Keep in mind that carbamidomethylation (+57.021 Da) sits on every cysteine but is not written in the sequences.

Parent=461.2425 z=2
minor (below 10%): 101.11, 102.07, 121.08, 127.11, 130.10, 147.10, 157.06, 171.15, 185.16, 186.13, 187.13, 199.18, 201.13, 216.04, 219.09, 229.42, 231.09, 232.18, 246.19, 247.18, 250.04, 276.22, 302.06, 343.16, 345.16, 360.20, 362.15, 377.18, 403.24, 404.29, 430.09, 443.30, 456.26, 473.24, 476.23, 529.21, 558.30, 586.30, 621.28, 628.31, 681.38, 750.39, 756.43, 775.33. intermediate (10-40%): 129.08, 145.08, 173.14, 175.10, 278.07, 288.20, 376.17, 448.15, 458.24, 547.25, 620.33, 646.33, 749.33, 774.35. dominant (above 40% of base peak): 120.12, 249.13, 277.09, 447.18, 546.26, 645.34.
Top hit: FEVVSQGR, 0.99
Elemental formula: C40H64N12O13
Calculated monoisotopic mass: 920.4716 Da
Error: -1.2 ppm
Explained intensity: 60%
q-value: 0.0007
Protein match: Obscurin (OBSCN, Q5VST9)
Residues: 4669-4676
Measured neutral mass: 920.470 Da
Residues the ladder does not order: Q6-G7
Peak labels: 175.10 y1 +R, 360.20 y3 +QG, 447.18 y4 +S, 546.26 y5 +V, 645.34 y6 +V, 774.35 y7 +E, 277.09 b2 +FE, 376.17 b3 +V, 157.06 y1-18, 343.16 y3-17, 529.21 y5-17, 628.31 y6-17, 756.43 y7-18, 249.13 a2, 377.18 b3+i, 448.15 y4+i, 547.25 y5+i, 646.33 y6+i, 775.33 y7+i

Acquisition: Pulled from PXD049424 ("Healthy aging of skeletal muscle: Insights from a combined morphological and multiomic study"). The sample was prepared from Homo sapiens. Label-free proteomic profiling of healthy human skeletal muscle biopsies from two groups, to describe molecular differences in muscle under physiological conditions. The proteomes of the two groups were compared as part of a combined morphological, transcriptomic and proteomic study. Sample details: material: skeletal muscle biopsy; clinical group: healthy (no neuromuscular disorder); extract: whole tissue protein lysate, tryptic digest. The proteins underwent trypsin digestion. Run on Orbitrap Fusion Lumos, fragmented with HCD. Expect fragment mass errors of up to 0.5 m/z.